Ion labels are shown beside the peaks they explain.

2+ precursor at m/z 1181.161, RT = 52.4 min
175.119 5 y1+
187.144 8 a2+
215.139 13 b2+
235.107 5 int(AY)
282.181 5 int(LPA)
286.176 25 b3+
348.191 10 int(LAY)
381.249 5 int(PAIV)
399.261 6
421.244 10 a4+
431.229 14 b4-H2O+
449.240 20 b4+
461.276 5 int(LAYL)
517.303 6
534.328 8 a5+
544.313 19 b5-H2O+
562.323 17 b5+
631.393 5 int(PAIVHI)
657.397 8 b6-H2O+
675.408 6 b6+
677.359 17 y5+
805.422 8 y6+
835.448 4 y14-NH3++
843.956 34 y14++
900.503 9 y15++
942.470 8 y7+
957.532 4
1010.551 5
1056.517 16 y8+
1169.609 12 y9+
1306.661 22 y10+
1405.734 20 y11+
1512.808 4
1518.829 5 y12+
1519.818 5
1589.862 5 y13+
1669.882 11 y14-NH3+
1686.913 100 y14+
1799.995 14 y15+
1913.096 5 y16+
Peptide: TLAYLLPAIVHINHQPYLER (confidence 99%)
PTMs: none
Formula: C111H173N29O28
Calculated mass: 2360.3005 Da
Cleavages seen: 15 of 19
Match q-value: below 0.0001
Precursor neutral mass: 2360.307 Da

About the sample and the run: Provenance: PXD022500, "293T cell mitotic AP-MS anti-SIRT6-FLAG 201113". Source species: Homo sapiens. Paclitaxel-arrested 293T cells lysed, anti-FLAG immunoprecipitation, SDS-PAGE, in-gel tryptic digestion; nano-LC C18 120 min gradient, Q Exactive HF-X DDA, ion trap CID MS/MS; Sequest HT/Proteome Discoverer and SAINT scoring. Experimental condition: strain: HEK293T; material: cells; treatment: paclitaxel (mitotic arrest); time: mitosis; medium: DMEM with 10% fetal bovine serum; extract: anti-FLAG immunoprecipitation, in-gel digest. The peptides result from digestion with trypsin. Fragmentation = HCD.